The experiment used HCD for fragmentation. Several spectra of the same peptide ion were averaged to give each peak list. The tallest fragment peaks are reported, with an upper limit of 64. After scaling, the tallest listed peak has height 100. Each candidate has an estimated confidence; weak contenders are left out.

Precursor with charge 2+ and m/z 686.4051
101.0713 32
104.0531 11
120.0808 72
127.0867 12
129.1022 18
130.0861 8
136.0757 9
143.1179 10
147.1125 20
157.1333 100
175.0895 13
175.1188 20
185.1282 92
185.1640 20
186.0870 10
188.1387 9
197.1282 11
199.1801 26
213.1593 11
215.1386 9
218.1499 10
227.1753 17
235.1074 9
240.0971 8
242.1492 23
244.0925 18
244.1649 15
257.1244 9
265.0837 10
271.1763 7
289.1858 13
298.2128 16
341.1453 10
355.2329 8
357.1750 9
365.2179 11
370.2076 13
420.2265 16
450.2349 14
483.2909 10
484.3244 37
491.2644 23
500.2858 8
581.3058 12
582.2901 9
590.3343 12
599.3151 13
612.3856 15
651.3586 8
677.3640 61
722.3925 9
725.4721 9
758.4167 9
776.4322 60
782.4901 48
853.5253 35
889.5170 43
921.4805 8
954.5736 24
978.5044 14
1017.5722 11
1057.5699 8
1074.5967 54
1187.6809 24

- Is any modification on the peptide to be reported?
  Negative.

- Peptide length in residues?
  It has 14 residues.

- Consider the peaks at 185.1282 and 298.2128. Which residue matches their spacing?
  The distance between the peaks is 113.0846, which fits the residue mass of leucine or isoleucine (L/I), 113.0841.

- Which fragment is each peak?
  157.1333,a2
185.1282,b2
677.3640,y7
776.4322,y8
1074.5967,y11
889.5170,y9
101.0713,imm Q
199.1801,internal IL-CO
1187.6809,y12
242.1492,internal QL
491.2644,y5
185.1640,internal LV-CO
147.1125,y1
129.1022,y1-H2O
227.1753,internal IL
298.2128,b3
420.2265,y4
289.1858,y3
590.3343,y6
1017.5722,y10
213.1593,internal LV
104.0531,imm M
483.2909,b5
186.0870,internal GQ
218.1499,y2
758.4167,y8-H2O
1057.5699,y11-NH3
500.2858,y10-H2O++
130.0861,y1-NH3
355.2329,b4
271.1763,y3-H2O

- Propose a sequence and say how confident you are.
  AILGQLVSVAMAAK - 99%

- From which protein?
  DNA-3-methyladenine glycosylase 2 (alkA, P04395), residues 120 to 133.

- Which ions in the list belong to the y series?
  y1, y2, y3, y4, y5, y6, y7, y8, y9, y10, y11 and y12.

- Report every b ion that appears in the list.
  b2, b3, b4 and b5.

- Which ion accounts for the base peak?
  It is a2 at m/z 157.1333: the first 2 residues (AI), charge 1+, minus CO.